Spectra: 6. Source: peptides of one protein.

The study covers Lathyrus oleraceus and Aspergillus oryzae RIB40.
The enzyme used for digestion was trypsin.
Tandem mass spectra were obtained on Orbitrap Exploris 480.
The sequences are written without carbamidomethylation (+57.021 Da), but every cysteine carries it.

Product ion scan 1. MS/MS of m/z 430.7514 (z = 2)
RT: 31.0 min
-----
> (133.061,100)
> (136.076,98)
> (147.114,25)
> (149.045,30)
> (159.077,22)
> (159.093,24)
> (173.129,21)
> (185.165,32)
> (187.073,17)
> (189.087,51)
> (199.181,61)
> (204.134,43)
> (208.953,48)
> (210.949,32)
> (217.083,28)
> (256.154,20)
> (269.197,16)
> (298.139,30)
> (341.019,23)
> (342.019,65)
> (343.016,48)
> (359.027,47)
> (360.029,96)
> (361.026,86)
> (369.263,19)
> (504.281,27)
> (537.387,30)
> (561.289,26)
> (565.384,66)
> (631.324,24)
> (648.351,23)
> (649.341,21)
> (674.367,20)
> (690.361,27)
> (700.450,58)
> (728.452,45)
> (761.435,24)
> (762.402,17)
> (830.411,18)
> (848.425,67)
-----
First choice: VLRPVYN
Confidence: 99%
Matched peaks: 133.061 y1; 136.076 imm Y; 185.165 a2; 369.263 b3; 537.387 a5; 565.384 b5; 631.324 y5-NH3; 648.351 y5; 700.450 a6; 728.452 b6; 761.435 y6

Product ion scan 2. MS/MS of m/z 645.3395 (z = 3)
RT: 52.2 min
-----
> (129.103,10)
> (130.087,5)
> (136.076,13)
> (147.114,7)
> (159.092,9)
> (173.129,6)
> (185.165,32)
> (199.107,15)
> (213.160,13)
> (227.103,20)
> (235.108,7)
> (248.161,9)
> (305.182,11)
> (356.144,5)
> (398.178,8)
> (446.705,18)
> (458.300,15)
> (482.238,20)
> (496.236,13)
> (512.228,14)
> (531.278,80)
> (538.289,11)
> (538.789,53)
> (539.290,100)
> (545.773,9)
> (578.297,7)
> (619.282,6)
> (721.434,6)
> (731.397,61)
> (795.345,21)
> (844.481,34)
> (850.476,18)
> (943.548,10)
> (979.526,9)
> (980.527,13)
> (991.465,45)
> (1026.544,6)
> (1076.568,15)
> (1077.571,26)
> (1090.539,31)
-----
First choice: NM[+15.9949]IHPEGPVVISIPESAK
Confidence: 95%
Matched peaks: 129.103 y1-H2O; 130.087 y1-NH3; 147.114 y1; 185.165 int VI-CO; 199.107 int PE-CO; 213.160 int VI; 227.103 int PE; 305.182 y3; 398.178 b7++; 446.705 b8++; 496.236 b9++; 512.228 b4; 531.278 y5; 545.773 b10++; 731.397 y7; 795.345 b7; 844.481 y8; 943.548 y9; 991.465 b9; 1026.544 b10-CH4SO; 1090.539 b10

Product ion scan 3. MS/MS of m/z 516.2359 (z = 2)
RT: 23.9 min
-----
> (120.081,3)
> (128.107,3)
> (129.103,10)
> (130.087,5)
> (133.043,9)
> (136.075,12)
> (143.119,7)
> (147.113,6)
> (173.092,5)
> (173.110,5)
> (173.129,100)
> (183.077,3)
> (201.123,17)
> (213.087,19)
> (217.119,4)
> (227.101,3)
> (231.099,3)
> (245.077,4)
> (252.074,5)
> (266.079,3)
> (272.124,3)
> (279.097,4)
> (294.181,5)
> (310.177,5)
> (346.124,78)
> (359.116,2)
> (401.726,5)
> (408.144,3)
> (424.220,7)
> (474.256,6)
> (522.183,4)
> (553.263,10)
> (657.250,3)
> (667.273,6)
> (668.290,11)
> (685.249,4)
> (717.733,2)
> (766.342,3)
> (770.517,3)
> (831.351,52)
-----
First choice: TVYDENYK
Confidence: 99%
Matched peaks: 129.103 y1-H2O; 130.087 y1-NH3; 136.075 imm Y; 147.113 y1; 173.129 a2; 201.123 b2; 245.077 int DE; 279.097 int YD; 310.177 y2; 408.144 int YDE; 424.220 y3; 522.183 int YDEN; 553.263 y4; 668.290 y5; 831.351 y6

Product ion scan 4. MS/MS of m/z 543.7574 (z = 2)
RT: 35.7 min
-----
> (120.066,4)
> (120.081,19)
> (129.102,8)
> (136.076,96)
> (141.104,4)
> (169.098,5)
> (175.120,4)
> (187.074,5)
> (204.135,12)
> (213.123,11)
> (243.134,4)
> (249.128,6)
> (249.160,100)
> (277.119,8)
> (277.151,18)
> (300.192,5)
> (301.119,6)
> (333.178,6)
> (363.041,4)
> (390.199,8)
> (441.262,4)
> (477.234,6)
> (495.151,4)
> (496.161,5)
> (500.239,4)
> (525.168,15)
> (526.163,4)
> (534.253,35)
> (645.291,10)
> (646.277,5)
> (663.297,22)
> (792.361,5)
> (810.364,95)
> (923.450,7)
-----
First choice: YIFEGSGEGK
Confidence: 99%
Matched peaks: 120.081 imm F; 129.102 y1-H2O; 136.076 imm Y; 204.135 y2; 249.160 a2; 277.119 int FE; 333.178 y3; 390.199 y4; 477.234 y5; 534.253 y6; 645.291 y7-H2O; 663.297 y7; 792.361 y8-H2O; 810.364 y8; 923.450 y9

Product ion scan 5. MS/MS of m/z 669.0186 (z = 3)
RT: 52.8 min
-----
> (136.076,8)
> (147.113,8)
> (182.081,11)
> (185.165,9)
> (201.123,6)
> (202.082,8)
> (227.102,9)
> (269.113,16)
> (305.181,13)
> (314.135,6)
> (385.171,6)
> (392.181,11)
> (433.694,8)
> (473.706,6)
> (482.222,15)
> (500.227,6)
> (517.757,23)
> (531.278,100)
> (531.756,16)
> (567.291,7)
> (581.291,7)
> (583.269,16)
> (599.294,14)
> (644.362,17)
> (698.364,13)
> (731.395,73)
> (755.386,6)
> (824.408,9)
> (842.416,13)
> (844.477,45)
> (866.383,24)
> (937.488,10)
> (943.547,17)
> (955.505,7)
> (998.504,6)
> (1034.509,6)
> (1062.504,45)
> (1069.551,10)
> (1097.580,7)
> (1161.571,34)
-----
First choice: ANM[+15.9949]IHPEGPVVISIPESAK
Confidence: 98%
Matched peaks: 147.113 y1; 201.123 y2-NH3; 227.102 int PE; 305.181 y3; 314.135 int PES; 385.171 int PESA; 433.694 b8++; 473.706 b9-NH3++; 482.222 b9++; 531.278 y5; 531.756 b10++; 581.291 b11++; 583.269 b5; 644.362 y6; 731.395 y7; 844.477 y8; 866.383 b8; 943.547 y9; 998.504 b10-CH4SO; 1034.509 a10; 1062.504 b10; 1097.580 b11-CH4SO; 1161.571 b11

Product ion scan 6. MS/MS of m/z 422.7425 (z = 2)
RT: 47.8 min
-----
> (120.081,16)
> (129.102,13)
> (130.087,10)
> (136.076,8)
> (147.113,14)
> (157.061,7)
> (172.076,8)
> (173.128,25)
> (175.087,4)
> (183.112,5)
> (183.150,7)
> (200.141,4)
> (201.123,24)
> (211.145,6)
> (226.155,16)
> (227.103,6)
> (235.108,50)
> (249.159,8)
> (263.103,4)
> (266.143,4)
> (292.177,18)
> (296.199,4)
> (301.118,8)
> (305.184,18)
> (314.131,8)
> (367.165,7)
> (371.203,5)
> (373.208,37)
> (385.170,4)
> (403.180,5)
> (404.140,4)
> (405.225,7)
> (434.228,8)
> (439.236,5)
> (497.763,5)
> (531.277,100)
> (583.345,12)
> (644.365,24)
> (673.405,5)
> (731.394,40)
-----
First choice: ISIPESAK
Confidence: 99%
Matched peaks: 129.102 y1-H2O; 130.087 y1-NH3; 147.113 y1; 173.128 a2; 183.112 b2-H2O; 183.150 int IP-CO; 200.141 y2-H2O; 201.123 b2; 211.145 int IP; 227.103 int PE; 266.143 y5++; 296.199 b3-H2O; 305.184 y3; 385.170 int PESA; 434.228 y4; 531.277 y5; 644.365 y6; 731.394 y7

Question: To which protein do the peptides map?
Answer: DNA, SC111 (AO090701000238, Q2U8Z1, Aspergillus oryzae).

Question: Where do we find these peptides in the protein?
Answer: ANMIHPEGPVVISIPESAK (5-23), NMIHPEGPVVISIPESAK (6-23), ISIPESAK (16-23), YIFEGSGEGK (48-57), VLRPVYN (101-107), TVYDENYK (108-115).

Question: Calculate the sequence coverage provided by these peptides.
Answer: Residues covered: 44; residues in the protein: 144; coverage: 31%.